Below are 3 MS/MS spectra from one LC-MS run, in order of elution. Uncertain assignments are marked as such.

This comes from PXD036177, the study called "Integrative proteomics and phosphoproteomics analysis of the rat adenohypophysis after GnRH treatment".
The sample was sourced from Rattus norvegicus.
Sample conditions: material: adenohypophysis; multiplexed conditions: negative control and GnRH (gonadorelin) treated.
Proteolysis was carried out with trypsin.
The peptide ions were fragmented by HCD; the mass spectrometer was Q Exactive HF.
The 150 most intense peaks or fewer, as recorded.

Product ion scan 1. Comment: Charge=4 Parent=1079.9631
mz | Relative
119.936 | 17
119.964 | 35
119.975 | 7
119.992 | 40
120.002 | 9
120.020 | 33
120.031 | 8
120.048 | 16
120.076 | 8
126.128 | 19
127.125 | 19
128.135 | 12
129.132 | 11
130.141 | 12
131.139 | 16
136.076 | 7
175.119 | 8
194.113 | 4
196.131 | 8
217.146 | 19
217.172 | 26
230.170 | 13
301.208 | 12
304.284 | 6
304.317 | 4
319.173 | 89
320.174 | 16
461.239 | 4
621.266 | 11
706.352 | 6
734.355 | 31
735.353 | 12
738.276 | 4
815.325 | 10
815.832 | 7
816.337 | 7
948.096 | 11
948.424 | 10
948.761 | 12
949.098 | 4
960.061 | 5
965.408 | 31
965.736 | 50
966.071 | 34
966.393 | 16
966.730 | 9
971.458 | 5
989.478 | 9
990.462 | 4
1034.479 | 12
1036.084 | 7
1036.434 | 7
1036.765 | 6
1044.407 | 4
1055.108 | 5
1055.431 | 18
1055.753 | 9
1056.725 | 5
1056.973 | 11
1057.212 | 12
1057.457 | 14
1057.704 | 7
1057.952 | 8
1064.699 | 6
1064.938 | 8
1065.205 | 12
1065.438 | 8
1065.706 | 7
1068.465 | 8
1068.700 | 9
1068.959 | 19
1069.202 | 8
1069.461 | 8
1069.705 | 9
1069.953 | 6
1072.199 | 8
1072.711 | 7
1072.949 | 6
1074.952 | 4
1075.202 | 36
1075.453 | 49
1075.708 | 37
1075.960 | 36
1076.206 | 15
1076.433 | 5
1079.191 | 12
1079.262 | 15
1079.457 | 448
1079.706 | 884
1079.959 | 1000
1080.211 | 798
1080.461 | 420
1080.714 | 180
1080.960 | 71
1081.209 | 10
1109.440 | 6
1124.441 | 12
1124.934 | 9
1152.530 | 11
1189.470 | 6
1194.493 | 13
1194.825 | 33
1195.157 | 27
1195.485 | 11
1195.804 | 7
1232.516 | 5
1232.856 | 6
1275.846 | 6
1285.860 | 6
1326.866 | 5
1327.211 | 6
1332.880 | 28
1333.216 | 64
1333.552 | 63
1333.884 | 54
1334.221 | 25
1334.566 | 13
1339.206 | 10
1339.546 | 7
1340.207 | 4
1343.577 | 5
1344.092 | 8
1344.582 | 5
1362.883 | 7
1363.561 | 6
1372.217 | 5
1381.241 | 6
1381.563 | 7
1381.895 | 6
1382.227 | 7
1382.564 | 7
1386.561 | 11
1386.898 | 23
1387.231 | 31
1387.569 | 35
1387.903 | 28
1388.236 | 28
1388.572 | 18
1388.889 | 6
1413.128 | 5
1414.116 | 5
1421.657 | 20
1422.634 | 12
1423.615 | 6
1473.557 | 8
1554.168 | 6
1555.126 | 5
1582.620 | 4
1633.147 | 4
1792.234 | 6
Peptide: [+229.1629]-AC[+57.0215]C[+57.0215]LPGTYGPDC[+57.0215]K[+229.1629]EC[+57.0215]QGGSERPC[+57.0215]SGNGYC[+57.0215]SGDGSR with an M+2 precursor
P(correct): 0.90
Cleavages seen: 15 of 34
Protein: Protein disulfide isomerase Creld2 (Creld2, Q4G063)
Position in protein: 123-157
Species: Rattus norvegicus
Peak assignments:
  126.128 reporter
  127.125 reporter
  128.135 reporter
  129.132 reporter
  130.141 reporter
  131.139 reporter
  136.076 Y immonium
  175.119 y1
  230.170 whole tag
  301.208 b1
  319.173 y3
  320.174 y3 13C
  461.239 b2
  621.266 b3
  706.352 a4
  734.355 b4
  735.353 b4 13C
  738.276 y7
  815.325 y15++
  815.832 y15++ 13C
  816.337 y15++ 13C2
  948.096 b21+++
  948.424 b21+++ 13C
  948.761 b21+++ 13C2
  949.098 b21+++ 13C3
  965.408 y24+++
  965.736 y24+++ 13C
  966.071 y24+++ 13C2
  971.458 b7-H2O
  989.478 b7
  1034.479 b14++
  1036.084 y26+++
  1044.407 y20++
  1055.108 y27+++
  1074.952 prec-H2O++++
  1075.202 prec-NH3++++
  1075.453 prec-NH3++++ 13C
  1075.708 prec-NH3++++ 13C2
  1075.960 prec-NH3++++ 13C3
  1079.457 prec++++
  1079.706 prec++++ 13C
  1079.959 prec++++ 13C2
  1080.211 prec++++ 13C3
  1109.440 y28+++
  1124.441 y21++
  1124.934 y21++ 13C
  1152.530 b8
  1194.493 y31+++
  1194.825 y31+++ 13C
  1195.157 y31+++ 13C2
  1195.485 y31+++ 13C3
  1332.880 b32+++
  1333.216 b32+++ 13C
  1333.552 b32+++ 13C2
  1333.884 b32+++ 13C3
  1343.577 b20++
  1413.128 b21-NH3++
  1421.657 b11
  1473.557 y14

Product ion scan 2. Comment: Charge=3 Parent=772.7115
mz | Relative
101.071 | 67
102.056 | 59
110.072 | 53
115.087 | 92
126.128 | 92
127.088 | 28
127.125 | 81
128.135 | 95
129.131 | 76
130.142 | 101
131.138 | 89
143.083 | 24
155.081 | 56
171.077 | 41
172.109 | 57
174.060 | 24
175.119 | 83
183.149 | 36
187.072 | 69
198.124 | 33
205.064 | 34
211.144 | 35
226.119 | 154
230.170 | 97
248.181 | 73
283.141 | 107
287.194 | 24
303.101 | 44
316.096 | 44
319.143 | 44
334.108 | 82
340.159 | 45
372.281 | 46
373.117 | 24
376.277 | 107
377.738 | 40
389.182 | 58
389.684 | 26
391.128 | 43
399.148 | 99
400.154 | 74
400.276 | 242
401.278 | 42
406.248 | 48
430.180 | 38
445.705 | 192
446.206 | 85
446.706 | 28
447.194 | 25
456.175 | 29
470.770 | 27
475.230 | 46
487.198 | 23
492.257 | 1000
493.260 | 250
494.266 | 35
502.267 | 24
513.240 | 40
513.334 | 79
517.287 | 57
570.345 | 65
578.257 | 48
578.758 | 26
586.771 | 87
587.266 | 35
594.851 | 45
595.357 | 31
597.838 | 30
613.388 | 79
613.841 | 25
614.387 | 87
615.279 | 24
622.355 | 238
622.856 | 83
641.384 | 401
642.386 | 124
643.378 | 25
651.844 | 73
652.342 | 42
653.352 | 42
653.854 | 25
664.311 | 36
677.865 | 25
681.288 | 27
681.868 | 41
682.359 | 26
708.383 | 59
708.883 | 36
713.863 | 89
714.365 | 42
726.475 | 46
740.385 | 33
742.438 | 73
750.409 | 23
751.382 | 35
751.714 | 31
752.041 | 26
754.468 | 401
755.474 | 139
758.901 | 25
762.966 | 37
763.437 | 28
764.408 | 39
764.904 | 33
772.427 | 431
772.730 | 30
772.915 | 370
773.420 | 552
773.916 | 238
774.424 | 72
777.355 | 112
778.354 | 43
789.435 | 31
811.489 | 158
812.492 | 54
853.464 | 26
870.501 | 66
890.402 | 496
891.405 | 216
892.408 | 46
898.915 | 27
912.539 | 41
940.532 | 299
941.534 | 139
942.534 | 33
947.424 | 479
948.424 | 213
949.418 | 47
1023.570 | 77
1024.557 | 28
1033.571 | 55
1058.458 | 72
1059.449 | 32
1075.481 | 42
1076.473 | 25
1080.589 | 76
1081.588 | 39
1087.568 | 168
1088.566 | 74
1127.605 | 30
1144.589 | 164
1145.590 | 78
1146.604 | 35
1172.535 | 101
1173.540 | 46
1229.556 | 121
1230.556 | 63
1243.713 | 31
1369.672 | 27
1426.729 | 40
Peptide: [+229.1629]-GLP[+15.9949]GALGEM[+15.9949]GPQGP[+15.9949]P[+15.9949]GDP[+15.9949]GFR
P(correct): 0.75
Peak assignments:
  101.071 Q immonium
  102.056 E immonium
  126.128 reporter
  127.088 internal-GP-CO
  127.125 reporter
  128.135 reporter
  129.131 reporter
  130.142 reporter
  131.138 reporter
  143.083 internal-P[+15.9949]G-CO
  155.081 internal-GP
  171.077 internal-P[+15.9949]G
  175.119 y1
  187.072 internal-GE
  198.124 internal-PQ-CO
  205.064 internal-M[+15.9949]G
  226.119 internal-PQ
  230.170 whole tag
  283.141 internal-GPQ
  287.194 b1
  316.096 internal-GEM[+15.9949]-H2O
  334.108 internal-GEM[+15.9949]
  372.281 a2
  389.182 y7++
  389.684 y7++ 13C
  391.128 internal-GEM[+15.9949]G
  400.276 b2
  401.278 b2 13C
  430.180 internal-M[+15.9949]GPQ
  445.705 y8++
  446.206 y8++ 13C
  446.706 y8++ 13C2
  447.194 internal-LGEM[+15.9949]
  456.175 internal-P[+15.9949]GDP[+15.9949]G
  475.230 y4-NH3
  492.257 y4
  493.260 y4 13C
  494.266 y4 13C2
  570.345 b4
  578.257 y11-NH3++
  578.758 y11-NH3++ 13C
  586.771 y11++
  613.388 a5
  615.279 y12++
  641.384 b5
  642.386 b5 13C
  664.311 y6
  726.475 a6
  751.382 prec-CH4SO+++
  751.714 prec-CH4SO+++ 13C
  754.468 b6
  755.474 b6 13C
  777.355 y7
  778.354 y7 13C
  811.489 b7
  812.492 b7 13C
  890.402 y8
  891.405 y8 13C
  892.408 y8 13C2
  912.539 a8
  940.532 b8
  941.534 b8 13C
  942.534 b8 13C2
  947.424 y9
  948.424 y9 13C
  1023.570 b9-CH4SO
  1058.458 y10-NH3
  1075.481 y10
  1080.589 b10-CH4SO
  1081.588 b10-CH4SO 13C
  1087.568 b9
  1088.566 b9 13C
  1144.589 b10
  1145.590 b10 13C
  1172.535 y11
  1173.540 y11 13C
  1229.556 y12
  1230.556 y12 13C
  1426.729 b13

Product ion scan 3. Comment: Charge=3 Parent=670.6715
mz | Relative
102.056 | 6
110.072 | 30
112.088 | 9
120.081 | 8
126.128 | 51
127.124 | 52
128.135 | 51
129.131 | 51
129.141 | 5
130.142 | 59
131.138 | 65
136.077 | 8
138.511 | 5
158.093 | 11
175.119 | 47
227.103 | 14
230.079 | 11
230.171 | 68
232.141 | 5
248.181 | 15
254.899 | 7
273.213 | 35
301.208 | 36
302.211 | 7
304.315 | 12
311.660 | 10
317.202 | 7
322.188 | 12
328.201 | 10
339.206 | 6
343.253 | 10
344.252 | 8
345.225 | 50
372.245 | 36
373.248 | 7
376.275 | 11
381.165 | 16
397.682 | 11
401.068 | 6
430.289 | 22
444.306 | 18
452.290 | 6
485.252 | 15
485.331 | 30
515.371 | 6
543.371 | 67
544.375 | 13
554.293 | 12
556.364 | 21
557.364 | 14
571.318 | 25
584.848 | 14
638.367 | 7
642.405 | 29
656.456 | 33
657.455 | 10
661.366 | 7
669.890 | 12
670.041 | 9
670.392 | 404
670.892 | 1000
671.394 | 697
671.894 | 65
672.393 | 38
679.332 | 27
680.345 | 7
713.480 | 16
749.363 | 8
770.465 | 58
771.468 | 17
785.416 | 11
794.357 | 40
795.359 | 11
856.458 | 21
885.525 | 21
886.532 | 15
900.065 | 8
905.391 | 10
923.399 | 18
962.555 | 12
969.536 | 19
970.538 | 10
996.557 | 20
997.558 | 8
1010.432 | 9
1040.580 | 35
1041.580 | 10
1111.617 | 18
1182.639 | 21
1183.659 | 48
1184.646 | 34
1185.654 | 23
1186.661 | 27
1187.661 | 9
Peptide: [+229.1629]-SLLLGGDNSEN[+0.9840]GHYFR with an M+1 precursor
P(correct): 0.90
Cleavages seen: 14 of 15
Protein: Pappalysin 2 (Pappa2, A0A0G2JU68)
Position in protein: 405-420
Species: Rattus norvegicus
Peak assignments:
  102.056 E immonium
  110.072 H immonium
  112.088 R-NH3 immonium
  120.081 F immonium
  126.128 reporter
  127.124 reporter
  128.135 reporter
  129.131 reporter
  129.141 reporter
  130.142 reporter
  131.138 reporter
  136.077 Y immonium
  158.093 y1-NH3
  175.119 y1
  230.079 internal-GGD
  230.171 whole tag
  311.660 y4++
  317.202 b1
  322.188 y2
  397.682 y6++
  430.289 b2
  485.252 y3
  515.371 a3
  543.371 b3
  544.375 b3 13C
  656.456 b4
  657.455 b4 13C
  679.332 y5
  713.480 b5
  794.357 y6
  795.359 y6 13C
  885.525 b7
  886.532 b7 13C
  905.391 y7-H2O
  923.399 y7
  1010.432 y8